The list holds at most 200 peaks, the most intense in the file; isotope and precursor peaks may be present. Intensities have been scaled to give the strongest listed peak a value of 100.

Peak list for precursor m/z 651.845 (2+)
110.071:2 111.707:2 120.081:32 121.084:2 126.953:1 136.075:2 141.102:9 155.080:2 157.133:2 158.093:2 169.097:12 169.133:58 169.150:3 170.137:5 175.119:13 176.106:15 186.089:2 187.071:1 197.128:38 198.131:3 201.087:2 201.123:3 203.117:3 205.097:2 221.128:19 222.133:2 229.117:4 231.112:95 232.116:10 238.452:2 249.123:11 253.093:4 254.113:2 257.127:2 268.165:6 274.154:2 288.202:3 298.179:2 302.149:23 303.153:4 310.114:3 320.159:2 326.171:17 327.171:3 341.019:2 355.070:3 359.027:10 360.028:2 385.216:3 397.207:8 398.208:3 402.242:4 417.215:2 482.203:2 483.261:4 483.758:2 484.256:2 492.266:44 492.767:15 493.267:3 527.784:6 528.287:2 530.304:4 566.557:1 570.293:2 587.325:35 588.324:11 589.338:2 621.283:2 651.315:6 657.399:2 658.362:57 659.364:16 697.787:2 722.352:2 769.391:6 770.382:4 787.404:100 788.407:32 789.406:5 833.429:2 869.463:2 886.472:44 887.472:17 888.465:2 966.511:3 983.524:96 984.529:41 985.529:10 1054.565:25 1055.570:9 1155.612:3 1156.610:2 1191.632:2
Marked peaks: {"787.404": "y7", "983.524": "y9", "231.112": "b2-H2O", "169.133": "int(PV-CO)", "658.362": "y6", "886.472": "y8", "492.266": "y9 2+", "984.529": "y9 M+1", "197.128": "int(PV)", "587.325": "y5", "120.081": "imm(F)", "788.407": "y7 M+1", "1054.565": "y10", "302.149": "b3-H2O", "221.128": "a2", "326.171": "int(PVE)", "887.472": "y8 M+1", "659.364": "y6 M+1", "492.767": "y9 2+ M+1", "175.119": "y1", "169.097": "int(AP)", "588.324": "y5 M+1", "249.123": "b2", "232.116": "b2-H2O M+1", "985.529": "y9 M+2", "141.102": "int(AP-CO)", "1055.570": "y10 M+1", "397.207": "int(APVE)", "527.784": "y10 2+", "769.391": "y7-H2O", "268.165": "int(APV)", "170.137": "int(PV-CO) M+1", "789.406": "y7 M+2", "483.261": "y9-H2O 2+", "303.153": "b3-H2O M+1", "770.382": "y7-NH3", "530.304": "y4", "229.117": "int(VE)", "402.242": "y3", "198.131": "int(PV) M+1", "1155.612": "y11", "385.216": "y3-NH3", "493.267": "y9 2+ M+2", "398.208": "int(APVE) M+1", "288.202": "y2", "327.171": "int(PVE) M+1", "201.123": "int(VE-CO)", "320.159": "b3", "201.087": "int(EA)", "528.287": "y10 2+ M+1", "483.758": "y9-H2O 2+ M+1", "1156.610": "y11 M+1", "417.215": "b4", "570.293": "y5-NH3", "158.093": "y1-NH3", "222.133": "a2 M+1", "121.084": "imm(F) M+1", "484.256": "y9-H2O 2+ M+2"}
Rank 1: FTAPVEAGQNIR
Est. probability: 99%
Intensity explained: 91%; Cleavages seen: 11 of 11; Neutral mass: 1301.675 Da; Order not shown by the fragments: none

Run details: Peptides were produced with trypsin as the protease. Fragmentation by HCD; spectra measured on Q Exactive.